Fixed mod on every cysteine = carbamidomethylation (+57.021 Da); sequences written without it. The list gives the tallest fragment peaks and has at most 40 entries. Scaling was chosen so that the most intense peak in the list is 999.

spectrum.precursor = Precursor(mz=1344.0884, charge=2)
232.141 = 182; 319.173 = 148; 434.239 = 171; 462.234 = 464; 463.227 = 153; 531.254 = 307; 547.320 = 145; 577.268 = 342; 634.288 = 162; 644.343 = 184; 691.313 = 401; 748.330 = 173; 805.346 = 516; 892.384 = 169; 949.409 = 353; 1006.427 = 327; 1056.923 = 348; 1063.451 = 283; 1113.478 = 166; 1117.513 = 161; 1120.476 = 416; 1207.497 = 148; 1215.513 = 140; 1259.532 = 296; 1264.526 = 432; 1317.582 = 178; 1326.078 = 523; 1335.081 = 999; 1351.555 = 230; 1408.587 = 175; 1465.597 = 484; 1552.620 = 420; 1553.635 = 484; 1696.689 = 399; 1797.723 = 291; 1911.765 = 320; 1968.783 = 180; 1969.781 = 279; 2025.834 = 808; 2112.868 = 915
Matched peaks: y2 = 232.141; y3 = 319.173; a5 = 434.239; b5 = 462.234; y5 = 463.227; y7 = 577.268; y8 = 634.288; b7-18 = 644.343; y9 = 691.313; y10 = 748.330; y11 = 805.346; y12 = 892.384; y13 = 949.409; y14 = 1006.427; y30^2 = 1056.923; y15 = 1063.451; y31^2 = 1113.478; b14-18 = 1117.513; y16 = 1120.476; y17 = 1207.497; y33^2 = 1215.513; y18 = 1264.526; prec-18^2 = 1335.081; y19 = 1351.555; y20 = 1408.587; y21 = 1465.597; y22 = 1552.620; y22+i = 1553.635; y24 = 1696.689; y25 = 1797.723; y27 = 1911.765; y28 = 1968.783; y28+i = 1969.781; y29 = 2025.834; y30 = 2112.868
Matches:
  IGSGFLSGGGGTGSSGGSGSGGGGSGGGGGGGSSGR, probability 98%
Modified residues: none; Chemical formula: C102H163N39O47; Cleavages seen: 27 of 35; Species: Homo sapiens; Observed mass: 2686.162 Da; Order not fixed by the main ion series: I1-S3, G4-F5, G13-S14, G32-S33, G35-R36

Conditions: The analysed material came from Homo sapiens. Conditions of this sample: strain: U2OS; treatment: hydroxyurea; time: 2 h; extract: His10-SUMO-2 conjugate purification (denaturing). Proteolysis was carried out with trypsin. Note that fragmentation was by HCD.